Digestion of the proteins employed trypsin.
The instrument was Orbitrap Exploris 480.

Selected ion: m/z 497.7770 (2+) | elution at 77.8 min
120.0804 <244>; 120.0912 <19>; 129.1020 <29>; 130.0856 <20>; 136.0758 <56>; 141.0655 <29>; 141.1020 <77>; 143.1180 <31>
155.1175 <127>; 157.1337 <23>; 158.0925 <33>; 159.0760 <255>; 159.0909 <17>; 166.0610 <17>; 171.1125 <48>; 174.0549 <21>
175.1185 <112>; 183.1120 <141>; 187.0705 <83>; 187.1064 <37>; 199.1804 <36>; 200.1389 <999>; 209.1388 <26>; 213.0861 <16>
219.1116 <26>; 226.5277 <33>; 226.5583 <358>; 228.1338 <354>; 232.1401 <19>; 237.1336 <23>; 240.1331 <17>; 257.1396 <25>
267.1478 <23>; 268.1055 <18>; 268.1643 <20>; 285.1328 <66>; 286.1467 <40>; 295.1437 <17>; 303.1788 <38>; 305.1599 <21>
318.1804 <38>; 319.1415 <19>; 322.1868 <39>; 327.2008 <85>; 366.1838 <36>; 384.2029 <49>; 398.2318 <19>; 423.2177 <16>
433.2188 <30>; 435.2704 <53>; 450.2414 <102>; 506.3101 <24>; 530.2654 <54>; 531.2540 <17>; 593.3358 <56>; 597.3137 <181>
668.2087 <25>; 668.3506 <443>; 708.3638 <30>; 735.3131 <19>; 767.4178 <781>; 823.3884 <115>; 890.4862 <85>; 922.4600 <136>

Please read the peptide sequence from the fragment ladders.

From precursor m/z 497.7770 and charge 2+, the neutral mass comes to 993.539 Da.

Starting from water plus a proton (19.018), the y series reads from the C-terminus:
y1 175.1185: +156.1007 = R
y2 232.1401: +57.0216 = G
y3 303.1788: +71.0387 = A
y4 450.2414: +147.0626 = F
y5 597.3137: +147.0723 = F
y6 668.3506: +71.0369 = A
y7 767.4178: +99.0672 = V
Delta (MH+ - last y): 227.13 = a gap consistent with A + R, or L/I + N, or Q + V

In the b series, reading runs from the N-terminus and begins at a proton (1.007):
b2 228.1338: +227.1265 = a gap consistent with A + R, or L/I + N, or Q + V
b3 327.2008: +99.0670 = V

Reading, N- to C-terminus: [227.1265]VAFFAGR (unresolved stretches are given as masses).

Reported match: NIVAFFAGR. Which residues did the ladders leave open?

227.1265 = NI (calculated 227.127)
Its calculated mass is 993.540 Da, and the precursor gives 993.539.

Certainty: 99%
Fragment ions:
- 120.0804: F immonium
- 143.1180: internal VA-CO
- 158.0925: y1-NH3
- 171.1125: internal VA
- 175.1185: y1
- 200.1389: a2
- 219.1116: internal AF
- 228.1338: b2
- 232.1401: y2
- 267.1478: internal FF-CO
- 286.1467: y3-NH3
- 295.1437: internal FF
- 303.1788: y3
- 318.1804: internal VAF
- 327.2008: b3
- 433.2188: y4-NH3
- 450.2414: y4
- 597.3137: y5
- 668.3506: y6
- 767.4178: y7